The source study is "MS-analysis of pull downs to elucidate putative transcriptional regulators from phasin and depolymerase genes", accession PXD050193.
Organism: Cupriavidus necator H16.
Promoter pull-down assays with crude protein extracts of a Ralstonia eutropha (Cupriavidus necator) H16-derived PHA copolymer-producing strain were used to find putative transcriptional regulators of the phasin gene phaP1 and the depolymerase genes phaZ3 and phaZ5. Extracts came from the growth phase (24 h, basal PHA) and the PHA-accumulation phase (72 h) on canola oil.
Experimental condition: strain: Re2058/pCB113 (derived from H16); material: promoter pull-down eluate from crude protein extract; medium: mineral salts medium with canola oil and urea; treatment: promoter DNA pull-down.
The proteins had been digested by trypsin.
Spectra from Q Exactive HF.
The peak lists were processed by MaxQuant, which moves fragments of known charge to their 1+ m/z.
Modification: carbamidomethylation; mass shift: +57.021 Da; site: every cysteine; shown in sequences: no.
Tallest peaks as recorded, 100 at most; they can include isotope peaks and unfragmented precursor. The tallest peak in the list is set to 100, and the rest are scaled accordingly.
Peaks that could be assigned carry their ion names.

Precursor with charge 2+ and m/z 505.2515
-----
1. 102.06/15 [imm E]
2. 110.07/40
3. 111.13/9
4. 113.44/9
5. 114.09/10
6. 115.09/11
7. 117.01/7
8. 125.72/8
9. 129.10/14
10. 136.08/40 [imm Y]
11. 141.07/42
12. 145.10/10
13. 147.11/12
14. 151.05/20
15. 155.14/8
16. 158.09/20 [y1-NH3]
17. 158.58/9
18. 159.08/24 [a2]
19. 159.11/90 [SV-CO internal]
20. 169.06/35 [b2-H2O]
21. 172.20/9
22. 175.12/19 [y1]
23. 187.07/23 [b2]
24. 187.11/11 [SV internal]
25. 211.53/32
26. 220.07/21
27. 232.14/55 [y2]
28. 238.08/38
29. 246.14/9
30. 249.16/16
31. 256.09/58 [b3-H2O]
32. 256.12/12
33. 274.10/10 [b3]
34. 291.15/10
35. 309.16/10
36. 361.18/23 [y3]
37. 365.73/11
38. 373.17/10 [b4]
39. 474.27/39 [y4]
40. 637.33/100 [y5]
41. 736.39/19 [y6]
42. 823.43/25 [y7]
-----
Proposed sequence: (+42.01)-GSSVYIEGR - 0.90
Modifications: acetylation on the N-terminus; Monoisotopic mass: 1008.4876 Da; Intensity explained: 62%; Backbone bonds with an ion: 7 of 8; Source protein: Single-stranded DNA-binding protein (ssb, P59927); Stretches of unproven order: G1-S2